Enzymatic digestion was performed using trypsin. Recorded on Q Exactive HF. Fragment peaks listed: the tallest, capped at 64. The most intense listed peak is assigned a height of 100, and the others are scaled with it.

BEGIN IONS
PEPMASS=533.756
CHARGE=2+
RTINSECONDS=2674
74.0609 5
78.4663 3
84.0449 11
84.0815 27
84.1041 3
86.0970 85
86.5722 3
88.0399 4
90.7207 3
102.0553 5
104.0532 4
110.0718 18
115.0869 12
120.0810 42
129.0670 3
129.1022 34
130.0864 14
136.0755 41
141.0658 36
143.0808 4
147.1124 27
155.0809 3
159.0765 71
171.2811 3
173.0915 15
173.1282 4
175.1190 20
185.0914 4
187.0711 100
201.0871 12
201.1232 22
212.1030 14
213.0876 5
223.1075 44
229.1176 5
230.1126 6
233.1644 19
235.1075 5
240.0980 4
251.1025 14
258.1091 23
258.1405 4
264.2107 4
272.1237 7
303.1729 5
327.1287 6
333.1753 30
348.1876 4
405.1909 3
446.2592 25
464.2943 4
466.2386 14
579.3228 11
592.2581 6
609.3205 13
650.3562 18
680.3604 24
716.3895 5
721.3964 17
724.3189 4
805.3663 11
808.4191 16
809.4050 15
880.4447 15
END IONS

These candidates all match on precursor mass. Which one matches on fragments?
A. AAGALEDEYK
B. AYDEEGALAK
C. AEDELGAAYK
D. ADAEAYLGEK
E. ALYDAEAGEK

Answer: D (ADAEAYLGEK). Match counts for b and y ions: 2 for A, 2 for B, 2 for C, 9 for D and 3 for E.

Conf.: 99%
Annotation:
147.1124: y1
333.1753: y3
446.2592: y4
609.3205: y5
680.3604: y6
809.4050: y7
880.4447: y8
187.0711: b2
258.1091: b3
129.1022: y1-H2O
130.0864: y1-NH3
258.1405: y2-H2O
240.0980: b3-H2O
159.0765: a2
230.1126: a3
173.0915: int AE-CO
201.0871: int AE
235.1075: int AY
272.1237: int AEA
84.0449: E-H2O immonium
84.0815: K-NH3 immonium
86.0970: L/I immonium
88.0399: D immonium
102.0553: E immonium
136.0755: Y immonium